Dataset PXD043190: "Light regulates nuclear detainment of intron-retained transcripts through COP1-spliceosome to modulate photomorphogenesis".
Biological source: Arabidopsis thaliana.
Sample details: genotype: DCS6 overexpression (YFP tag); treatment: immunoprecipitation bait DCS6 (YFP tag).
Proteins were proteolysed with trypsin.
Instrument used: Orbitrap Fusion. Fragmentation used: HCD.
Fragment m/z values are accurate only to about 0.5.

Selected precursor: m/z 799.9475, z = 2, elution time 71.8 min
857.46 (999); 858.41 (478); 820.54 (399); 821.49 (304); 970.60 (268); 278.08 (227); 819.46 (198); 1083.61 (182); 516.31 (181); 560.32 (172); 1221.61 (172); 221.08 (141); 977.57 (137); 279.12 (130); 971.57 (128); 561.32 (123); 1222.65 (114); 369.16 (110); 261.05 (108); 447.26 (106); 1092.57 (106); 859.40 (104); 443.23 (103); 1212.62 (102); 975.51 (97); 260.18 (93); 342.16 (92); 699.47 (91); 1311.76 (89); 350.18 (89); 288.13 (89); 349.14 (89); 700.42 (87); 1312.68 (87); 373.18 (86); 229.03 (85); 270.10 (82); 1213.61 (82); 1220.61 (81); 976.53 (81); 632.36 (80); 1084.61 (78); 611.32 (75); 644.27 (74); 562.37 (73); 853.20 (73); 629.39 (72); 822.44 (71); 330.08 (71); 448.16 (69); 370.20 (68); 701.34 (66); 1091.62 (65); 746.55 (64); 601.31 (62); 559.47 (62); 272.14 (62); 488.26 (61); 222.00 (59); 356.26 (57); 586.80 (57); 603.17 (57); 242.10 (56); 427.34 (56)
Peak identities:
mz,ion
857.46,y8
970.60,y9
1083.61,y10
1212.62,y11
1311.76,y12
516.31,b4
629.39,b5
270.10,b2-H2O
369.16,b3-H2O
611.32,b5-H2O
260.18,a2
488.26,a4
601.31,a5
288.13,b2 or y2
858.41,y8 13C
971.57,y9 13C
1213.61,y11 13C
1312.68,y12 13C
ID: WTVEIIPGSTNLIR
Conf.: very high
Next best: none found
Mods: none | Chemical formula: C73H119N19O21 | Mass error: -1.5 ppm | Matched intensity: 40% | Bonds covered: 5 of 13 | Taxon: Arabidopsis thaliana